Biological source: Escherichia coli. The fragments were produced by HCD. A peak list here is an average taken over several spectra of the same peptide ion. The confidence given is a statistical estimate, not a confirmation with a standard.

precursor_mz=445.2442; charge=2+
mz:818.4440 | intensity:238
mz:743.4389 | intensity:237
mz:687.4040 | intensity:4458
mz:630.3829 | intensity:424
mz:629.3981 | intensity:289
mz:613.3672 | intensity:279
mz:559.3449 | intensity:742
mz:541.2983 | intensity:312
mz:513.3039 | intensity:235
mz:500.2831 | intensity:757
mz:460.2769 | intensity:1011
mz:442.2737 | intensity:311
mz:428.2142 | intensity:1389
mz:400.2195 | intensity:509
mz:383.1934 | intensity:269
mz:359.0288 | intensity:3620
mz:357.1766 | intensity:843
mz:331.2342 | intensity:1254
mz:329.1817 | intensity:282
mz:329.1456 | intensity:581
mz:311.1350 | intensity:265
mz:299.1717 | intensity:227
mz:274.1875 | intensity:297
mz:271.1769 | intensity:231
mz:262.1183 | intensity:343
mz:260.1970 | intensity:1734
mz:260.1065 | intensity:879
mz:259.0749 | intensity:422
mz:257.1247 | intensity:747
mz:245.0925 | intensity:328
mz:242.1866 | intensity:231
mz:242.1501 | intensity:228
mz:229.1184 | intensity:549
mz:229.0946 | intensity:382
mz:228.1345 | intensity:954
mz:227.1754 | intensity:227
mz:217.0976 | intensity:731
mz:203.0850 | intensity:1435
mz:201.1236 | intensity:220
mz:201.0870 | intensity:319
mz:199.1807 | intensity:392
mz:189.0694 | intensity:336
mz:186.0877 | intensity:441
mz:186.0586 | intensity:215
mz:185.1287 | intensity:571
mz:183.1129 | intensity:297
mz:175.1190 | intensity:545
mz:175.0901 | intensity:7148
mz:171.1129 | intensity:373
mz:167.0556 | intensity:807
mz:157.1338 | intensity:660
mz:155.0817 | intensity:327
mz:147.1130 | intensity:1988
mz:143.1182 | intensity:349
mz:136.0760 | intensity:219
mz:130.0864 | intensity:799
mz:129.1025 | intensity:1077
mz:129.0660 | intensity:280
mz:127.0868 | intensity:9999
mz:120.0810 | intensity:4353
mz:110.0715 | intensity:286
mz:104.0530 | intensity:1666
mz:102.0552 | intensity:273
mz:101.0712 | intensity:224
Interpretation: AMGAVEALK (99%)
Mods: none
Calculated mass: 888.4739 Da
Protein: D-galactose/methyl-galactoside binding periplasmic protein MglB (mglB, P0AEE5)
Taxon: Escherichia coli
Order not shown by the fragments: none
Annotated peaks:
102.0552  immonium E
104.0530  immonium M
129.1025  y1-H2O
130.0864  y1-NH3
147.1130  y1
175.0901  a2
203.0850  b2
228.1345  int(GAV)
242.1866  y2-H2O
260.1065  b3
260.1970  y2
331.2342  y3
357.1766  int(GAVE)
460.2769  y4
559.3449  y5
630.3829  y6
687.4040  y7
818.4440  y8